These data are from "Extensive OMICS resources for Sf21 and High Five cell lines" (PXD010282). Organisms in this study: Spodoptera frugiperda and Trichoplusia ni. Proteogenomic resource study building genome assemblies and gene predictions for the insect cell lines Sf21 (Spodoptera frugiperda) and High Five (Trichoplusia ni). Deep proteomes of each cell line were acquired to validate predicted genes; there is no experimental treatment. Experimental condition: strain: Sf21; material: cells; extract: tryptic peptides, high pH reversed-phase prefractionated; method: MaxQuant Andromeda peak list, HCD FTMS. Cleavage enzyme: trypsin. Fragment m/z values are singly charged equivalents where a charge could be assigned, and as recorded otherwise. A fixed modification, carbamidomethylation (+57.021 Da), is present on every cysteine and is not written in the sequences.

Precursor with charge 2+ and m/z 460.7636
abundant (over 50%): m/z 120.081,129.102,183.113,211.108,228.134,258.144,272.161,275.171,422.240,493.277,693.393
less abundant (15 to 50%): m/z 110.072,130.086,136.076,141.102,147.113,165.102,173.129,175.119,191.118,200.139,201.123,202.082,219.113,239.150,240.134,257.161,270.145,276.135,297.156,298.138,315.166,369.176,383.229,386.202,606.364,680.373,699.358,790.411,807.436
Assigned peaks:
ion	m/z
y1	147.113
y2	275.171
y3	422.240
y4	493.277
y5	606.364
y6	693.393
y7	807.436
b2	228.134
b3	315.166
y1-H2O	129.102
y1-NH3	130.086
y2-H2O	257.161
y2-NH3	258.144
y7-NH3	790.411
b2-NH3	211.108
b3-H2O	297.156
b3-NH3	298.138
a2	200.139
int. SL-CO	173.129
int. SL-H2O	183.113
int. AF-CO	191.118
int. SL	201.123
int. NS	202.082
int. AF	219.113
int. SLA	272.161
int. FQ	276.135
int. NSLA	386.202
imm. F	120.081
Peptide matches:
- LNSLAFQK [secure]
Elemental formula: C42H69N11O12
Theoretical neutral mass: 919.5127 Da
Precursor error: -0.1 ppm
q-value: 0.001
From protein: NTF2-related export protein (LOC118267161, A0A2H1X255)